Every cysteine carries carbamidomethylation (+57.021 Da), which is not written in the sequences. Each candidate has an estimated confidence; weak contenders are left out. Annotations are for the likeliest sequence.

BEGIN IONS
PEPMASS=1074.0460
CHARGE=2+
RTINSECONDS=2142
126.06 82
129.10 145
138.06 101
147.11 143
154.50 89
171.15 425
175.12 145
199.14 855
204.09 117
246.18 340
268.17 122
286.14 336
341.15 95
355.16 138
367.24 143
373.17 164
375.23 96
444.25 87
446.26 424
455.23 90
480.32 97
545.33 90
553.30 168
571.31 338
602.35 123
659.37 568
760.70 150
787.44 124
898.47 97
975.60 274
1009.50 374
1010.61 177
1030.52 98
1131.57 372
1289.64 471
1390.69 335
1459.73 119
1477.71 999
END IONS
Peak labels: [(129.10, "y1-18"), (147.11, "y1"), (171.15, "a2"), (199.14, "b2"), (246.18, "y2"), (286.14, "LGD internal"), (373.17, "LGDS internal"), (375.23, "y3"), (446.26, "y4"), (545.33, "y5"), (553.30, "b6-18"), (571.31, "b6"), (602.35, "y6"), (659.37, "y7"), (787.44, "y8"), (898.47, "y9-17"), (1030.52, "y10"), (1131.57, "y11"), (1289.64, "y13"), (1390.69, "y14"), (1459.73, "y15-18"), (1477.71, "y15")]
Peptide call: VVLGDSVSTGTTDQQGGVAEVK (firm, 99%)
Elemental formula: C89H151N25O36
Calculated mass: 2146.0754 Da
Precursor error: +1.0 ppm
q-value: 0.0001
Source protein: Guided entry of tail-anchored proteins factor CAMLG (CAMLG, P49069)
Protein positions: 85-106
Neutral mass: 2146.077 Da

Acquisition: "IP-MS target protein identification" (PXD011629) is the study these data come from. Experimental condition: material: SDS-PAGE gel band of immunoprecipitate; treatment: immunoprecipitation with monoclonal antibody; extract: antibody pull-down, in-gel digest. Protein cleavage by trypsin. Acquired with HCD fragmentation.